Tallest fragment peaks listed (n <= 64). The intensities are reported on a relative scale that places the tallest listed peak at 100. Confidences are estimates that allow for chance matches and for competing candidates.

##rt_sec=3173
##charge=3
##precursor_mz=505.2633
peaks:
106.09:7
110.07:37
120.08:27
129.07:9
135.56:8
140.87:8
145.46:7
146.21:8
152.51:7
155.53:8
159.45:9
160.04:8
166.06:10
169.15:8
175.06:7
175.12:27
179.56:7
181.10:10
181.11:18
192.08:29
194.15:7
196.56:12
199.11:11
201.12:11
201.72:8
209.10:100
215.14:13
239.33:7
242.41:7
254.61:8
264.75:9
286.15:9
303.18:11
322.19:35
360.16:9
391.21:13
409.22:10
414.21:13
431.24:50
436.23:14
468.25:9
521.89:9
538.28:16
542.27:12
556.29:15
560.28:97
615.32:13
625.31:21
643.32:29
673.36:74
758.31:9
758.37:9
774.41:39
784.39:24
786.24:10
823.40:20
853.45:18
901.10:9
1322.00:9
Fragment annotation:
* 175.12 = y1
* 303.18 = y2
* 431.24 = y3
* 560.28 = y4
* 673.36 = y5
* 774.41 = y6
* 436.23 = y7²⁺
* 209.10 = b2
* 322.19 = b3
* 409.22 = b4
* 556.29 = b5
* 643.32 = b6
* 286.15 = y2-NH3
* 414.21 = y3-NH3
* 542.27 = y4-H2O
* 853.45 = y7-H2O
* 391.21 = b4-H2O
* 538.28 = b5-H2O
* 625.31 = b6-H2O
* 823.40 = b8-H2O
* 181.11 = a2
* 615.32 = a6
* 181.10 = internal PT-H2O
* 199.11 = internal PT
* 201.12 = internal IS
* 215.14 = internal TL
* 110.07 = immonium H
* 120.08 = immonium F
Proposed peptides:
- AHISFSPTLEQQR | high
Modified residues: none
Monoisotopic mass: 1512.7685 Da
Precursor error: -0.3 ppm
Backbone bonds with an ion: 11 of 12
From protein: Inter-alpha-trypsin inhibitor heavy chain H3 (ITIH3, A0A671VBP1)
Species: Sparus aurata
Precursor neutral mass: 1512.768 Da

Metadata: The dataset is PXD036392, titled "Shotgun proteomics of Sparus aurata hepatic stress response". Organism of origin: Sparus aurata. Recorded for this sample: material: liver; trial: overcrowding; time: 54 days. Proteolysis was carried out with trypsin. Data acquired on Q Exactive.